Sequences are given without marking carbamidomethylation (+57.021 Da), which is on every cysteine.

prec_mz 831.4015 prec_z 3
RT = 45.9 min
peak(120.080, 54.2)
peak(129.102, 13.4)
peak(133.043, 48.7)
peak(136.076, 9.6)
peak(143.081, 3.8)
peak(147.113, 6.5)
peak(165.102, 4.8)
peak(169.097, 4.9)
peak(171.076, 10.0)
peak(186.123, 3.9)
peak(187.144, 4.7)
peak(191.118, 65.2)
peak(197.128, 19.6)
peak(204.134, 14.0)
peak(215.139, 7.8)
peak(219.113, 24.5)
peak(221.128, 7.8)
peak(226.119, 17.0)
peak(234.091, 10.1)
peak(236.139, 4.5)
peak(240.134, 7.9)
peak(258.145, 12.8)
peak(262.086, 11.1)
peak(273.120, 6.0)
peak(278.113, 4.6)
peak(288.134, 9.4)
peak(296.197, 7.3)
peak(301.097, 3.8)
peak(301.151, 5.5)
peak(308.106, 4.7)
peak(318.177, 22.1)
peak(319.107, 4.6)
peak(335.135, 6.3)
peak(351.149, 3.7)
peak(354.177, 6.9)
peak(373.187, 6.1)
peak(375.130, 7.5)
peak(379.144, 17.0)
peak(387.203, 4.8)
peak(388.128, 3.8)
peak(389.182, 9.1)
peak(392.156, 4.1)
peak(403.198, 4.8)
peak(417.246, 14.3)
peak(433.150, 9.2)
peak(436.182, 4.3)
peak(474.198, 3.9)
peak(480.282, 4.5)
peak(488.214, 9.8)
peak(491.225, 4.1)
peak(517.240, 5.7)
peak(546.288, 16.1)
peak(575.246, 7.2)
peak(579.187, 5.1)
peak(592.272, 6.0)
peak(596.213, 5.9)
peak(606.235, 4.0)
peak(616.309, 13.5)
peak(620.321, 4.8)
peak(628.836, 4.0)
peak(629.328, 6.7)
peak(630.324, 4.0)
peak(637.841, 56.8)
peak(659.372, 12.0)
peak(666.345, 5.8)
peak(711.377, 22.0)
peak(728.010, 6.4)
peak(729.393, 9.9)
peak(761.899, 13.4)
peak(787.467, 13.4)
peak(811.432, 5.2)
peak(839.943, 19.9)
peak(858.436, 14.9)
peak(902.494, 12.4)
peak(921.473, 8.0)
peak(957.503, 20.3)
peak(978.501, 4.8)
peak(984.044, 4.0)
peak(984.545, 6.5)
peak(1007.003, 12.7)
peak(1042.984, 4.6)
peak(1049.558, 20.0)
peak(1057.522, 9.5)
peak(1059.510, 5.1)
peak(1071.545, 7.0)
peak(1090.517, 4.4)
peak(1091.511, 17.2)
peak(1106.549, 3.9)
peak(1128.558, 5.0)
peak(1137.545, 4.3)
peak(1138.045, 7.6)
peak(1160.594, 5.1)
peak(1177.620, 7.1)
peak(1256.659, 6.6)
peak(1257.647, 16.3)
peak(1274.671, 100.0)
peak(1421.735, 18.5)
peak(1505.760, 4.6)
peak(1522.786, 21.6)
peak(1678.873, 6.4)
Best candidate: AFCTGNYGVTFPQFDKIEVNGK 0.99
Theoretical neutral mass: 2491.1842 Da; Explained intensity: 76%; Cleavages seen: 20 of 21; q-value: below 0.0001; Residues whose order the peaks leave open: A1-F2
Annotation:
ion	m/z
imm. F	120.080
y1-H2O+	129.102
imm. C(cam)	133.043
imm. Y	136.076
y1+	147.113
y2-H2O+	186.123
a2+	191.118
y2+	204.134
b2+	219.113
internal-PQ	226.119
internal-CT-CO	234.091
internal-GVT-H2O	240.134
internal-GVT	258.145
internal-CT	262.086
internal-TGN	273.120
internal-NY	278.113
internal-CTG-H2O	301.097
y3-NH3+	301.151
internal-FC	308.106
y3+	318.177
internal-CTG	319.107
internal-GNY	335.135
a3+	351.149
internal-FPQ	373.187
b3+	379.144
internal-GNYG	392.156
y4+	417.246
internal-CTGN	433.150
internal-TGNY	436.182
internal-PQFD	488.214
y5+	546.288
internal-PQFDK	616.309
y11-H2O++	628.836
y11-NH3++	629.328
y11++	637.841
y6+	659.372
y12++	711.377
internal-PQFDKI	729.393
y13++	761.899
y7+	787.467
y14++	811.432
y15++	839.943
y8+	902.494
y16++	921.473
y17++	978.501
y18++	1007.003
y9+	1049.558
y19++	1057.522
y20++	1137.545
y20++ iso1	1138.045
y10-NH3+	1160.594
y10+	1177.620
y11-H2O+	1256.659
y11-NH3+	1257.647
y11+	1274.671
y12+	1421.735
y13-NH3+	1505.760
y13+	1522.786
y15+	1678.873

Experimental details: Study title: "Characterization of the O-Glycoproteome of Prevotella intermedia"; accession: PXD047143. Species sampled: Prevotella intermedia ATCC 25611 = DSM 20706. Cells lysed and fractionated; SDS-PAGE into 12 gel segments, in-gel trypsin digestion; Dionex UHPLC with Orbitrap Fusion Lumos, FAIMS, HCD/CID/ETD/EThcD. Recorded for this sample: strain: ATCC 25611. Cleaved with trypsin. Acquisition instrument: Orbitrap Fusion Lumos.